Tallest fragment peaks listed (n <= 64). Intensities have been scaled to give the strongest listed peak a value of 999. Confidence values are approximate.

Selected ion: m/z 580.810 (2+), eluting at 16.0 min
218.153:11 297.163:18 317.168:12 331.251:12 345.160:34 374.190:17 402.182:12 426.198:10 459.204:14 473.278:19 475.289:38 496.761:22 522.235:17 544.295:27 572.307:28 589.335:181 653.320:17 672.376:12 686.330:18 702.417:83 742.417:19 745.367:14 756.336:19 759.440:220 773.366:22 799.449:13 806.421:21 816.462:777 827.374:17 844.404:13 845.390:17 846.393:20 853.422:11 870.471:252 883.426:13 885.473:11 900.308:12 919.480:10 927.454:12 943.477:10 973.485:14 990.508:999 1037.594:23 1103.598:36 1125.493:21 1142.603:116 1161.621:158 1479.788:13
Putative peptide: GLC[Propionamide]GGINSGIAK
P(correct): 75%
Next best: none
Observed mass: 1159.605 Da
Fragment matches:
ion	m/z
y2	218.153
a3	317.168
b3	345.160
a4	374.190
b4	402.182
b5	459.204
y5	475.289
y6-NH3	572.307
y6	589.335
b7	686.330
y7	702.417
y8-NH3	742.417
a8	745.367
b8-NH3	756.336
y8	759.440
b8	773.366
y9	816.462
b10	943.477
y10-NH3	973.485
y10	990.508
y11	1103.598

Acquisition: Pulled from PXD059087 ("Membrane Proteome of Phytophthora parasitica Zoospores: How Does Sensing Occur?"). Sample organism: Phytophthora nicotianae. The study asks which membrane proteins of Phytophthora parasitica zoospores could mediate environmental sensing, and whether they are polarized between flagella and cell body. Flagella and cell bodies were separated by vortexing, enriched for membrane proteins, gel-fractionated into bands and analysed by label-free LC-MS/MS in four biological replicates per fraction. Recorded for this sample: material: zoospore flagella membrane fraction; time: zoospore stage; medium: V8 liquid medium, then 2% water agar for 7 days, zoospores released in water; extract: membrane-enriched (Mem-PER), SDS-PAGE gel band in-gel tryptic digest. The digesting enzyme was trypsin. Instrument: timsTOF Pro.